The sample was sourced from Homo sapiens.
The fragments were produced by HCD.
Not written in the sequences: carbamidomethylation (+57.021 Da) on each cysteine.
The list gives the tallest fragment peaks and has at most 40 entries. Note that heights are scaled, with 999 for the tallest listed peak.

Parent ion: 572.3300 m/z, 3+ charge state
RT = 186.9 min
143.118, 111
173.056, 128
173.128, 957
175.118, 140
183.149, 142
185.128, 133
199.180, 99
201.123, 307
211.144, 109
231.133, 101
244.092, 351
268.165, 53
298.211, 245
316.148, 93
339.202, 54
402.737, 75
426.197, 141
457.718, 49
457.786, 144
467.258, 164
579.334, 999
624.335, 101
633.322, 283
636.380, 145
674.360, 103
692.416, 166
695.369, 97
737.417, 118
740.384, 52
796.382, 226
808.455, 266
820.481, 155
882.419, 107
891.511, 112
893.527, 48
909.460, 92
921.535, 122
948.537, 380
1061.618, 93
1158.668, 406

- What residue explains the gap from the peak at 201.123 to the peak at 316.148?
  Measured gap 115.025 versus residue mass 115.027: a match to aspartate (D).

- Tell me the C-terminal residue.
  That is arginine (R).

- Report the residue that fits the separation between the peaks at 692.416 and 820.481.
  It works out to 128.065, which fits glutamine (Q) (residue mass 128.059).

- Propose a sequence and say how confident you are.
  {"SLDGALPLGAQIPAVHR": 0.90}

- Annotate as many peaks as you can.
  173.056 = internal DG | 173.128 = a2 | 175.118 = y1 | 183.149 = internal LP-CO | 185.128 = internal AL | 201.123 = b2 | 211.144 = internal LP | 244.092 = internal DGA | 268.165 = internal PLG | 316.148 = b3 | 339.202 = internal QIP | 426.197 = b5-H2O | 467.258 = internal PLGAQ | 579.334 = y5 | 636.380 = y12 2+ | 692.416 = y6 | 820.481 = y7 | 891.511 = y8 | 948.537 = y9 | 1061.618 = y10 | 1158.668 = y11

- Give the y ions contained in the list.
  y1, y5, y6, y7, y8, y9, y10, y11 and y12.

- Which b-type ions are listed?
  b2 and b3.

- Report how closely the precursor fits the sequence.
  Since the calculated m/z is 572.3248, the error works out to +9.1 ppm.

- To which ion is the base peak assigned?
  The ion y5 accounts for m/z 579.334: the last 5 residues (PAVHR), charge 1+.